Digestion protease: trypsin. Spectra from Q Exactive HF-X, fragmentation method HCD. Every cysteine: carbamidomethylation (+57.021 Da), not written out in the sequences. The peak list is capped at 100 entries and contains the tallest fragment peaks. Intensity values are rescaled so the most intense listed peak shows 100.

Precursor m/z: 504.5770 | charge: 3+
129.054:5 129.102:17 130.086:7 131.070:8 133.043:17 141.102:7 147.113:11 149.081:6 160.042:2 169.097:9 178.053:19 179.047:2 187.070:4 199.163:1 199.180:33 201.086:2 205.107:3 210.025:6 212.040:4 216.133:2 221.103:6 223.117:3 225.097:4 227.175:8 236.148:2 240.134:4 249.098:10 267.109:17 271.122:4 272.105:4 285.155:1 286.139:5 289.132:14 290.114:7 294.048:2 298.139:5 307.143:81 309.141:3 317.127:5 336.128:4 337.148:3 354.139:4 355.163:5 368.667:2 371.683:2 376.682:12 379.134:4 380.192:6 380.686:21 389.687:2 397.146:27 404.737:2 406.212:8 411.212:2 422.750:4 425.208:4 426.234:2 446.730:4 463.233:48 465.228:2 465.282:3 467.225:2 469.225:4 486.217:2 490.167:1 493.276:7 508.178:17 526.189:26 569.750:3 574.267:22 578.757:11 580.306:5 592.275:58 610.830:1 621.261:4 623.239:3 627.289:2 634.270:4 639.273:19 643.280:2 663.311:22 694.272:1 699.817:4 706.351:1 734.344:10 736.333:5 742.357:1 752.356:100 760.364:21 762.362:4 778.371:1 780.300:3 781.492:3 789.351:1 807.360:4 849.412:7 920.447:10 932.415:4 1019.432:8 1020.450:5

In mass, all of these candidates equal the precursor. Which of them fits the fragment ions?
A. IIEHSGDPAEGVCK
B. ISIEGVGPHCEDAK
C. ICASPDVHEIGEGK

IIEHSGDPAEGVCK, labeled A.

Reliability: 99%
Interpreted peaks:
129.102 → y(1)-H2O+
130.086 → y(1)-NH3+
133.043 → immonium C(cam)
141.102 → internal-PA-CO
147.113 → y(1)+
169.097 → internal-PA
187.070 → internal-EG
199.180 → a(2)+
201.086 → internal-AE
225.097 → internal-HS
227.175 → b(2)+
249.098 → internal-EH-H2O
267.109 → internal-EH
286.139 → internal-EGV
289.132 → y(2)-H2O+
290.114 → y(2)-NH3+
298.139 → internal-PAE
307.143 → y(2)+
317.127 → internal-GVC
336.128 → internal-EHS-H2O
354.139 → internal-EHS
355.163 → internal-PAEG
371.683 → y(7)-H2O++
376.682 → b(7)++
380.192 → internal-IEH
380.686 → y(7)++
397.146 → internal-HSGD
406.212 → y(3)+
425.208 → b(8)++
463.233 → y(4)+
465.282 → a(4)+
467.225 → internal-IEHS
493.276 → b(4)+
569.750 → y(11)-H2O++
574.267 → y(5)-H2O+
578.757 → y(11)++
580.306 → b(5)+
592.275 → y(5)+
634.270 → y(12)-H2O++
643.280 → y(12)++
663.311 → y(6)+
699.817 → y(13)++
734.344 → b(7)-H2O+
742.357 → y(7)-H2O+
752.356 → b(7)+
760.364 → y(7)+
849.412 → b(8)+
920.447 → b(9)+
932.415 → y(9)+